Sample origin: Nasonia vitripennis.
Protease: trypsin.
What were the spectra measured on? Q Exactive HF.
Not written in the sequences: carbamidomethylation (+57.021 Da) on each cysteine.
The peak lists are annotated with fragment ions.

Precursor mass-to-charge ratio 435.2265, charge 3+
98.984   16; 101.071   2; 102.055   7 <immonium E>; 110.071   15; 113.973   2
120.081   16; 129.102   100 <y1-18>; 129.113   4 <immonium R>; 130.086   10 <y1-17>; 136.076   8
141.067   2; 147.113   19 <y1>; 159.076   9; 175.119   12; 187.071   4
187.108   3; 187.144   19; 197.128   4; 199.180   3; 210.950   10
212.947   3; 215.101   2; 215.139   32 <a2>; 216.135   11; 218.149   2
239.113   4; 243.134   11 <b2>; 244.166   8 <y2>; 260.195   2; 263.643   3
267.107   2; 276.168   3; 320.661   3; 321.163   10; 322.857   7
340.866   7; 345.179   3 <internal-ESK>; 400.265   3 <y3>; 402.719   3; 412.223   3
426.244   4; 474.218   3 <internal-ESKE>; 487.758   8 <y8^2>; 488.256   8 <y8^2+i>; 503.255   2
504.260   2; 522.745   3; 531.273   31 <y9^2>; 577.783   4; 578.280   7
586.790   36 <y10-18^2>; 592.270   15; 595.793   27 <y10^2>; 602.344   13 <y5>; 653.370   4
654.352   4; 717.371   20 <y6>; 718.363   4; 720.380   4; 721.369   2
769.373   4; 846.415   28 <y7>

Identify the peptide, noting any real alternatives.
IESKEDAMRPK
Assignment confidence: firm, 99%

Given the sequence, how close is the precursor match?
The deviation from the calculated m/z of 435.2273 is -1.9 ppm.